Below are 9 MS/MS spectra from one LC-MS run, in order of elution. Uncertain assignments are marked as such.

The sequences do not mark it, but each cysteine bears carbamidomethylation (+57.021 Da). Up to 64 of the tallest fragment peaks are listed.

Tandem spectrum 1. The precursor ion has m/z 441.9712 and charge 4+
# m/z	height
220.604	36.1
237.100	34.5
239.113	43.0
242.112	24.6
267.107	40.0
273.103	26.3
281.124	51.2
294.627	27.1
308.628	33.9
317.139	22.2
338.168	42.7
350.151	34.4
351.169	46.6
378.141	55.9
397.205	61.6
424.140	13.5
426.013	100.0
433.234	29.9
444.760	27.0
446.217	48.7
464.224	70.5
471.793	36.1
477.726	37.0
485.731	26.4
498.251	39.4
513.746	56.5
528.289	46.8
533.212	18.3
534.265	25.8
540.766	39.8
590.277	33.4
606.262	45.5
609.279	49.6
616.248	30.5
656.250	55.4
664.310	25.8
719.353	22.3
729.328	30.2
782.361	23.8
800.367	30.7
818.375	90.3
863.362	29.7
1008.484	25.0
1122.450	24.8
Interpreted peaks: 239.113: a2; 267.107: b2; 308.628: b5-H2O++; 378.141: b3-H2O; 397.205: y3; 498.251: y4; 513.746: b9++; 533.212: b4; 609.279: y5-NH3; 616.248: b5-H2O; 719.353: b13-H2O++; 729.328: b6-H2O; 800.367: b7-H2O; 818.375: b7
Top candidate: HEEHTIAHAIQTSYK
P(correct): 0.90
Lower-ranked matches: none found
Modified residues: none
Precursor mass error: -1.9 ppm
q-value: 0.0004
Order not shown by the fragments: H1-E2, E3-H4, T5-A7, H8-A9, I10-Q11, S13-K15

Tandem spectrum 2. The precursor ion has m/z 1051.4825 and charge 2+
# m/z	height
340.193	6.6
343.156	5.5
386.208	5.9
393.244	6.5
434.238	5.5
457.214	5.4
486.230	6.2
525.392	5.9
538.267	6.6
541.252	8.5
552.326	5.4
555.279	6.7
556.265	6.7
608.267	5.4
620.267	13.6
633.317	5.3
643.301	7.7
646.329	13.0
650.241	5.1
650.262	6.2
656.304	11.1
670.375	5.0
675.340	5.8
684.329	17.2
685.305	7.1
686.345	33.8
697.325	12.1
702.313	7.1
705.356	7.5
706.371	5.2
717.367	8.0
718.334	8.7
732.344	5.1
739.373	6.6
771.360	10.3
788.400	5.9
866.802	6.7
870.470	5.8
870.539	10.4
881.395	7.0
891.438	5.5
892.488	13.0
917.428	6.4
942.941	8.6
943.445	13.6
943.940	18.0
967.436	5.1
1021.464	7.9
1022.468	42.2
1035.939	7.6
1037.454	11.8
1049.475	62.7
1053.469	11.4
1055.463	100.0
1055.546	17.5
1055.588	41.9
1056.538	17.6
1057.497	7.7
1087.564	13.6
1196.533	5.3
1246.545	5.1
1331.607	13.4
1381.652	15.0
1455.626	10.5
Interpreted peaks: 386.208: y3; 538.267: b7-H2O; 556.265: b7; 643.301: b8; 646.329: y5; 717.367: y6; 771.360: b9; 788.400: y7; 943.940: y18++; 1331.607: y12
Top candidate: SGAPVGSSQPM[Oxidation]DPSAAPYNPR
P(correct): 0.90
Lower-ranked matches: none found
Modified residues: oxidation on M11
Precursor mass error: -1.4 ppm
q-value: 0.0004
Order not shown by the fragments: S1-A3, P4-S7, P10-S14, P17-Y18, N19-R21

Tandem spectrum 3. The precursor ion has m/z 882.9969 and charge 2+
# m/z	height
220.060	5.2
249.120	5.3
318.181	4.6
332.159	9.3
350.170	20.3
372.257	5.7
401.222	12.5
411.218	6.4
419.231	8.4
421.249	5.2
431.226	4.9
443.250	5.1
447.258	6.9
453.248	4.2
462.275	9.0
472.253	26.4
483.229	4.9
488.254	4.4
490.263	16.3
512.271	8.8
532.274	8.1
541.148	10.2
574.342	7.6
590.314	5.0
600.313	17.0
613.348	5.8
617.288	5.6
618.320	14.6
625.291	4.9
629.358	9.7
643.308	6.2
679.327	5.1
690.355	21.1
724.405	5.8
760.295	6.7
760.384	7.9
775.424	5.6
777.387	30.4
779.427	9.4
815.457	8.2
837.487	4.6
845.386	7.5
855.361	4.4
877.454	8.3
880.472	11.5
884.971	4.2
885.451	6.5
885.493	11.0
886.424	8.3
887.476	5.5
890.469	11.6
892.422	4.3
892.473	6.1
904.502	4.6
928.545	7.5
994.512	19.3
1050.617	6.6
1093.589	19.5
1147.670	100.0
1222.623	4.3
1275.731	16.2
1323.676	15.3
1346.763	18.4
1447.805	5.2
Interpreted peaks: 249.120: int FT; 318.181: b3; 372.257: y3; 401.222: b4-H2O; 419.231: b4; 472.253: b5-H2O; 490.263: b5; 574.342: y10++; 600.313: b6-H2O; 618.320: b6; 629.358: y11-H2O++; 724.405: y13++; 1050.617: y9; 1147.670: y10; 1275.731: y11; 1346.763: y12; 1447.805: y13
Top candidate: GLFTAQPTLSTLYKPK
P(correct): 0.90
Lower-ranked matches: none found
Modified residues: none
Precursor mass error: -1.7 ppm
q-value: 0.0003
Order not shown by the fragments: G1-F3, T8-Y13, K14-K16

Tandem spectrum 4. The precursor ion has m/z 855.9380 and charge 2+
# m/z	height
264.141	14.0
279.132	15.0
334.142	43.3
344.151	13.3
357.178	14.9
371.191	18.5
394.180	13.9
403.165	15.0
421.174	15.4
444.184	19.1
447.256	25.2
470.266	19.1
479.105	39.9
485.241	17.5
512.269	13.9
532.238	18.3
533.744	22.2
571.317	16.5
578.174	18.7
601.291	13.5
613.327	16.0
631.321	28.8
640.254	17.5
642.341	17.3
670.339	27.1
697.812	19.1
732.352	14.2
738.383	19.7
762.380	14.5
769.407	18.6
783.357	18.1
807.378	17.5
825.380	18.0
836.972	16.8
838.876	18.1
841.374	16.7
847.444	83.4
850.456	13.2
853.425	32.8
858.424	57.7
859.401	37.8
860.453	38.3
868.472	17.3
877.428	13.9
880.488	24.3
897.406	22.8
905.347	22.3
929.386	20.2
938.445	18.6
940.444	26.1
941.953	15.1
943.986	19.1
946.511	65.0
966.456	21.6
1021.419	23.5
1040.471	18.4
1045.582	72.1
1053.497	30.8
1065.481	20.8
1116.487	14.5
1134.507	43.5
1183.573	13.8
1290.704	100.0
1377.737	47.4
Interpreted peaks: 334.142: b3; 357.178: b4-CH4SO; 403.165: b4-H2O; 421.174: b4; 880.488: y7; 1290.704: y11; 1377.737: y12
Top candidate: M[Oxidation]SVSPDVVTYNTILR
P(correct): 0.60
Lower-ranked matches: none found

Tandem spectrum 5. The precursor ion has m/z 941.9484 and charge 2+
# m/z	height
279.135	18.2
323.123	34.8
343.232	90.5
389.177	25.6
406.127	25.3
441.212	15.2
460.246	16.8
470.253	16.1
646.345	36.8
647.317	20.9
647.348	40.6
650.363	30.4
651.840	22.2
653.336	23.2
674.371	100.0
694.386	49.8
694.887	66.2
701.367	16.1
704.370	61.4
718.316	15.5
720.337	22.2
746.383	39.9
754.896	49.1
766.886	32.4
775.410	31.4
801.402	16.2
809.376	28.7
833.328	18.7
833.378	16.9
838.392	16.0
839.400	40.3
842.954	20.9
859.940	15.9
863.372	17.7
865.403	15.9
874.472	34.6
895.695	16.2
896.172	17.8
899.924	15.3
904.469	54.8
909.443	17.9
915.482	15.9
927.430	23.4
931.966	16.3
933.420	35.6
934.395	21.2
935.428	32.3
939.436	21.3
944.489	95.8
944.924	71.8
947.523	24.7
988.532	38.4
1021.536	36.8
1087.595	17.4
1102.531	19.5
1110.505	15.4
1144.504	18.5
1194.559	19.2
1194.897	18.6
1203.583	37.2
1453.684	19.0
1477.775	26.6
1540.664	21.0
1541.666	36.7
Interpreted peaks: 343.232: y3; 406.127: b3; 775.410: y7; 874.472: y8; 933.420: precursor-NH3++; 1021.536: y9; 1477.775: y13; 1540.664: b13; 1541.666: b13 13C
Top candidate: M[Oxidation]EETLNQFVM[Oxidation]EGVPVK
P(correct): 0.90
Lower-ranked matches: none found
Modified residues: oxidation on M1 and oxidation on M10
Precursor mass error: -1.6 ppm
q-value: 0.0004
Order not shown by the fragments: M1-E3, T4-Q7, M10-V13, P14-K16

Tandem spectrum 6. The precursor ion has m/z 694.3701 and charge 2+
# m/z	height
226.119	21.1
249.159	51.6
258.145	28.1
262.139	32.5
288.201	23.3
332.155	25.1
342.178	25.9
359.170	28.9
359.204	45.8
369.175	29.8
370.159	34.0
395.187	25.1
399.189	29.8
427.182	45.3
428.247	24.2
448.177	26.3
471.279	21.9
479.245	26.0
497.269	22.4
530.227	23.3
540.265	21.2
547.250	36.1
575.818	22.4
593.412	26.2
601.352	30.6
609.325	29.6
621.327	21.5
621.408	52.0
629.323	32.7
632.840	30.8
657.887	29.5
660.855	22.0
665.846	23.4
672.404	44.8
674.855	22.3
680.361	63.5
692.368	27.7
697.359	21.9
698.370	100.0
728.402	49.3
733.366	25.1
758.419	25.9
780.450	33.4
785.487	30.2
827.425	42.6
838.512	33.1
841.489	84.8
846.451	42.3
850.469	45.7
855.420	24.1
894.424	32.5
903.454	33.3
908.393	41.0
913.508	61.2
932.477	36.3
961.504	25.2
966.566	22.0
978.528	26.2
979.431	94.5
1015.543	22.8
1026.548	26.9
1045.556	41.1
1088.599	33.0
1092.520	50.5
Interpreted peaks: 342.178: y3-NH3; 359.204: y3; 448.177: b4; 530.227: b5-NH3; 547.250: b5; 728.402: y6; 841.489: y7
Top candidate: DAFNVLQQLPSR
P(correct): 0.90
Lower-ranked matches: none found
Modified residues: none
Precursor mass error: +0.1 ppm
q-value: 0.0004
Order not shown by the fragments: D1-N4, Q7-L9, P10-R12

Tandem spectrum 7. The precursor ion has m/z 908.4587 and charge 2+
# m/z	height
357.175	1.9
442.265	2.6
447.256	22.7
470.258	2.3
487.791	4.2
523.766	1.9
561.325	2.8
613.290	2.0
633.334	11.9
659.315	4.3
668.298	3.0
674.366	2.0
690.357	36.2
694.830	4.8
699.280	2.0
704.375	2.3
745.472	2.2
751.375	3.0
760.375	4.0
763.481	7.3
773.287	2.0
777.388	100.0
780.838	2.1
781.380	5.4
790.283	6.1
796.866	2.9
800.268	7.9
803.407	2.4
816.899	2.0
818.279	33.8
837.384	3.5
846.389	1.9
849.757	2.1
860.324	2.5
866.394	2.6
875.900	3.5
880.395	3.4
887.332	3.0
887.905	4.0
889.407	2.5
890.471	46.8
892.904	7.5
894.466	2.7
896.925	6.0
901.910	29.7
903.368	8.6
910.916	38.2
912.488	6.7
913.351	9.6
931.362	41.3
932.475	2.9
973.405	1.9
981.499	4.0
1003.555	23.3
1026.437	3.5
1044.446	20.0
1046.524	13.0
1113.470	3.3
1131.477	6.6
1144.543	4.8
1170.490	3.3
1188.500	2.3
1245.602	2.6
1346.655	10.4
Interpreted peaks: 357.175: b4; 442.265: a5; 470.258: b5; 668.298: y6; 781.380: y7; 894.466: y8; 981.499: y9; 1144.543: y10; 1245.602: y11; 1346.655: y12
Top candidate: LADGITTYSIIADSYGR
P(correct): 0.90
Lower-ranked matches: none found
Modified residues: none
Precursor mass error: -1.2 ppm
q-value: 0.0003
Order not shown by the fragments: L1-G4, A12-R17

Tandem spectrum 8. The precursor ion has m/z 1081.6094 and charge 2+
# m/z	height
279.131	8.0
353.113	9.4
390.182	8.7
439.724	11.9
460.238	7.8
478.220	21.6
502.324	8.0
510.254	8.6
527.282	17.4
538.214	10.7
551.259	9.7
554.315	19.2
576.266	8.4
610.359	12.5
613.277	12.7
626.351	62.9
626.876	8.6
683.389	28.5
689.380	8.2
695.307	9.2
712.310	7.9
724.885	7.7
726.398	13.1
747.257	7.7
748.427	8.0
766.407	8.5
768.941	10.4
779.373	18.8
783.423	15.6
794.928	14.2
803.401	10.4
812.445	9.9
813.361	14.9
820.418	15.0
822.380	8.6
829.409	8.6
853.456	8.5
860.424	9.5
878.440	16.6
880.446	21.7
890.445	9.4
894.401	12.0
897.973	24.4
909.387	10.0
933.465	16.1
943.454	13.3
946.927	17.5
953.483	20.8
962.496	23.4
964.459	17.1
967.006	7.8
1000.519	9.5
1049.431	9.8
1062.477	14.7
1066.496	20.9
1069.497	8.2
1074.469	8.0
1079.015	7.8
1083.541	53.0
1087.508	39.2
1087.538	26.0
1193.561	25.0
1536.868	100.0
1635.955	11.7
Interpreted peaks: 502.324: y4; 510.254: b5-NH3; 527.282: b5; 626.351: b6; 768.941: y14++; 1536.868: y14; 1635.955: y15
Top candidate: QVVEAVPLQNQAAAQILLEK
P(correct): 0.60
Lower-ranked matches: none found

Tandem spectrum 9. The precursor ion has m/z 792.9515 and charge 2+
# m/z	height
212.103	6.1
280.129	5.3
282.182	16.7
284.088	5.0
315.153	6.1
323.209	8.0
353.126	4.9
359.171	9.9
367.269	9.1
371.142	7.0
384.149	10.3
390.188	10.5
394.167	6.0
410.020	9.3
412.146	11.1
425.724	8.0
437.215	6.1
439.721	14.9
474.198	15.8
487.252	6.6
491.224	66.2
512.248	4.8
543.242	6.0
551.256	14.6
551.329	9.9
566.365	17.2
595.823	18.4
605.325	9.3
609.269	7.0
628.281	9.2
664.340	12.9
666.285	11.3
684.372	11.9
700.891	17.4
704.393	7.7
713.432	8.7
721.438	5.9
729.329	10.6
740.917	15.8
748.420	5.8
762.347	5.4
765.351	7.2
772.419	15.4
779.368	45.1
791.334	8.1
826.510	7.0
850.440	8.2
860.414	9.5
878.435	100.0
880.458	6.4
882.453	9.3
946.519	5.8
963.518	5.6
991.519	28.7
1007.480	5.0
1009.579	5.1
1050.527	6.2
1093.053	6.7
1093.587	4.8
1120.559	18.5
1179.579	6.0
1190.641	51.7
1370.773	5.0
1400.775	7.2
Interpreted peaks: 282.182: b3; 487.252: y5-NH3; 595.823: y11++; 605.325: y6; 700.891: y13++; 704.393: y7; 946.519: y9; 1093.587: y10; 1190.641: y11; 1400.775: y13
Top candidate: LAPLPFELVTSAAQK
P(correct): 0.99
Lower-ranked matches: none found
Modified residues: none
Precursor mass error: -2.4 ppm
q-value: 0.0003
Order not shown by the fragments: L1-A2, E7-L8, T10-K15

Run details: This one is from Arabidopsis thaliana. Sample details: extract: IgG bead affinity purification, in-gel tryptic digest. Peptides were generated by digestion with trypsin. Mass spectrometer used: maXis.